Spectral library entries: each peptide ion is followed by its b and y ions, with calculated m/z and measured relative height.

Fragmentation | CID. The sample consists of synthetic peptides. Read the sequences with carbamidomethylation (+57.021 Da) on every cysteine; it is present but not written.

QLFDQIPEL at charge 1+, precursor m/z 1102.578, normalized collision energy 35
358.1973 6 y3
389.2183 1 b3
471.2813 2 y4
504.2453 12 b4
599.3399 5 y5
632.3038 8 b5
745.3879 100 b6
842.4407 2 b7
861.4352 2 y7
971.4833 8 b8

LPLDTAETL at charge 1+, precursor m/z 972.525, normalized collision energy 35
324.2282 3 b3
439.2551 22 b4
534.2770 2 y5
540.3028 21 b5
611.3399 37 b6
649.3039 4 y6
740.3825 100 b7
762.3880 2 y7
841.4302 65 b8
859.4407 22 y8

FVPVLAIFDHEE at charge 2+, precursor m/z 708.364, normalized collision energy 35
247.1441 3 b2
414.1619 2 y3
443.2653 1 b4
529.1889 4 y4
536.7691 1 y9(2+)
556.3494 7 b5
570.3160 2 b10(2+)
585.2955 100 y10(2+)
627.3865 7 b6
634.8373 16 b11(2+)
676.2573 12 y5
740.4705 6 b7
789.3414 5 y6
860.3785 6 y7
887.5389 3 b8
973.4625 4 y8
1002.5659 2 b9
1139.6248 2 b10
1169.5837 24 y10
1268.6521 1 y11

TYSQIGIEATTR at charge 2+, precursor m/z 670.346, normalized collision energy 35
265.1183 9 b2
276.1666 5 y2
352.1503 3 b3
377.2143 7 y3
430.7455 2 y8(2+)
448.2514 15 y4
480.2089 7 b4
494.7747 2 y9(2+)
538.2908 18 y10(2+)
577.2940 36 y5
593.2930 32 b5
619.8224 3 y11(2+)
650.3144 8 b6
690.3781 10 y6
747.3995 100 y7
763.3985 12 b7
860.4836 26 y8
892.4411 7 b8
963.4782 5 b9
988.5422 8 y9
1064.5259 3 b10
1075.5742 36 y10
1165.5735 4 b11

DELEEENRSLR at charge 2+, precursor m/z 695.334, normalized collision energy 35
245.0768 5 b2
323.1932 6 y5(2+)
358.1609 3 b3
375.2350 5 y3
387.7145 6 y6(2+)
452.2358 16 y7(2+)
487.2035 2 b4
516.7571 1 y8(2+)
573.2991 43 y9(2+)
616.2460 3 b5
637.8204 100 y10(2+)
645.3791 7 y5
745.2886 1 b6
774.4217 1 y6
1015.4327 15 b8
1102.4647 2 b9
1215.5488 11 b10

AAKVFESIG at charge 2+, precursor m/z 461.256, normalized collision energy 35
143.0815 1 b2
189.1234 6 y2
271.1765 15 b3
276.1554 8 y3
367.1976 4 b7(2+)
370.2449 20 b4
390.2185 2 y7(2+)
405.1980 22 y4
423.7396 100 b8(2+)
425.7371 2 y8(2+)
517.3133 26 b5
552.2664 10 y5
646.3559 20 b6
651.3348 9 y6
733.3879 34 b7
779.4298 9 y7
846.4720 1 b8